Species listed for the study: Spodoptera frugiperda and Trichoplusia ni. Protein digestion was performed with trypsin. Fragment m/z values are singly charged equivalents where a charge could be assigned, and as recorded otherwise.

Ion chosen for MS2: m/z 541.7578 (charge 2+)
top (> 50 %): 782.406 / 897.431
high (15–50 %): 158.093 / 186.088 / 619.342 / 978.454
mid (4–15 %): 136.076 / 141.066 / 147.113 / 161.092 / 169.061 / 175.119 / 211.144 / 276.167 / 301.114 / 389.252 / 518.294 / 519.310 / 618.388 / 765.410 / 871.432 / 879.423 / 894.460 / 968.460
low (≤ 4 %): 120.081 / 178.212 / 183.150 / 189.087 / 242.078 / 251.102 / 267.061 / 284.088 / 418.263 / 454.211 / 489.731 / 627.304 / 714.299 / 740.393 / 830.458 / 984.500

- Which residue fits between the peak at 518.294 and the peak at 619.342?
  The gap comes to 101.048. The residue that fits is threonine (T), residue mass 101.048.

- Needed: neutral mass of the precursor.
  Taking the proton mass 1.00728 off the m/z and then multiplying by 2 gives 1081.501 Da.

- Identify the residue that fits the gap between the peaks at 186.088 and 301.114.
  It works out to 115.026, which fits aspartate (D) (residue mass 115.027).

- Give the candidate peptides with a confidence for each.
  NADYTEITR
Probability: 99%

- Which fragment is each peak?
  y(1) at 175.119, y(2) at 276.167, y(3) at 389.252, y(4) at 518.294, y(5) at 619.342, y(6) at 782.406, y(7) at 897.431, b(2) at 186.088, b(3) at 301.114, y(7)-H2O at 879.423, b(2)-NH3 at 169.061, b(3)-NH3 at 284.088, a(2) at 158.093, Imm-Y at 136.076